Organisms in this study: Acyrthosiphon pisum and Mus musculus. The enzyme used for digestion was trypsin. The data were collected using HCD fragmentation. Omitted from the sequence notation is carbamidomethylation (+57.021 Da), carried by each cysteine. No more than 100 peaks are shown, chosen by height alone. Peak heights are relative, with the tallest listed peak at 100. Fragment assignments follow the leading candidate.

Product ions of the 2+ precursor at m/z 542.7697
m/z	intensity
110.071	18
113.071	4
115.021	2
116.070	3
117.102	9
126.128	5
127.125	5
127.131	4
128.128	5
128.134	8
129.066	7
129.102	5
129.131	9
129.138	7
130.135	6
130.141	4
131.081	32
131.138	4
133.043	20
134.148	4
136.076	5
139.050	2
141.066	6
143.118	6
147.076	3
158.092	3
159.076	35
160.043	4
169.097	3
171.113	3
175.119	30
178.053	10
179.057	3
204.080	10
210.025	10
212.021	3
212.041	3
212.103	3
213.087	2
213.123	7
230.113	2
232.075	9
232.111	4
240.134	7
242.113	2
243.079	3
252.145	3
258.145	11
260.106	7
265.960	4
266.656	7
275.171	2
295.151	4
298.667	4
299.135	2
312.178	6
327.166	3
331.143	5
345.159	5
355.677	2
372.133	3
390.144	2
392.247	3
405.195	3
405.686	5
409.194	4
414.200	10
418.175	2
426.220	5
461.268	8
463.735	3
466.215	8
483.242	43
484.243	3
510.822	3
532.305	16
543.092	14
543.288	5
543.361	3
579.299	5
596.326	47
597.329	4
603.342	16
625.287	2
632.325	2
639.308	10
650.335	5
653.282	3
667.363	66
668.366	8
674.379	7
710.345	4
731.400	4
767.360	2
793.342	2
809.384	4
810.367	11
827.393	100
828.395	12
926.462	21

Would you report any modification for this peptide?
None to report.

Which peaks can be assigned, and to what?
175.12,y1+ +R
312.18,y2+ +H
426.22,y3+ +N
483.24,y4+ +G
596.33,y5+ +L
298.67,y5++
667.36,y6+ +A
827.39,y7+ +C
414.20,y7++
926.46,y8+ +V
463.74,y8++
159.08,b2+ +SA
258.15,b3+ +V
418.18,b4+ +C
158.09,y1-NH3+
295.15,y2-NH3+
409.19,y3-NH3+
466.22,y4-NH3+
579.30,y5-NH3+
650.34,y6-NH3+
810.37,y7-NH3+
405.69,y7-NH3++
141.07,b2-H2O+
240.13,b3-H2O+
131.08,a2+
143.12,int. AV-CO
171.11,int. AV
204.08,int. CA-CO
232.08,int. CA
232.11,int. VC-CO
260.11,int. VC
331.14,int. AVC
345.16,int. CAL
110.07,immonium H
133.04,immonium C(cam)
484.24,y4+ M+1
597.33,y5+ M+1
668.37,y6+ M+1
828.40,y7+ M+1

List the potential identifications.
SAVCALGNHR
Probability correct: 99%

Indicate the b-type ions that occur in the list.
b2, b3 and b4.